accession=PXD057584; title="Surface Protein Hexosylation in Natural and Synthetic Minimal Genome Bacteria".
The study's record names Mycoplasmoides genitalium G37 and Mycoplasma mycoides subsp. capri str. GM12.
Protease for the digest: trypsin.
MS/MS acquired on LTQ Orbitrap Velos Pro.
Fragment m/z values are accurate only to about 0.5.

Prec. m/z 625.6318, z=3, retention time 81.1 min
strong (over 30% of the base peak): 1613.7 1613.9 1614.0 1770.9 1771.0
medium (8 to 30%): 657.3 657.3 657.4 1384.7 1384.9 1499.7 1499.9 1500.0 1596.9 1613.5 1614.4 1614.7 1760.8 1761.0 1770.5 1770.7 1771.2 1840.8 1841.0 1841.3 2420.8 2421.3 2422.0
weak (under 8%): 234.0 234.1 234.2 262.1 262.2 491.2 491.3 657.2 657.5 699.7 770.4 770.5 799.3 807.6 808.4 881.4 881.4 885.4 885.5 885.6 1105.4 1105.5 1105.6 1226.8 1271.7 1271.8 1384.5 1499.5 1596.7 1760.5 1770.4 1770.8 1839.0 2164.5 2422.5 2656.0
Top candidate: NFNDIKEEDIFEAYK (very high)
Calculated monoisotopic mass: 1873.8734 Da
Cleavages seen: 8 of 14
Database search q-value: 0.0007
Protein match: Translation initiation factor IF-2 (infB, Q6MTQ0)
Residues whose order the peaks leave open: K6-E8, F11-K15
Ion assignments: [(1613.9, "y13"), (657.3, "y5"), (1499.9, "y12"), (1384.7, "y11"), (1760.8, "y14"), (1596.9, "y13-NH3"), (1105.5, "b9"), (1271.7, "y10"), (234.0, "a2"), (885.6, "y7"), (770.4, "y6"), (262.1, "b2"), (807.6, "y13^2"), (491.2, "b4"), (881.4, "y14^2")]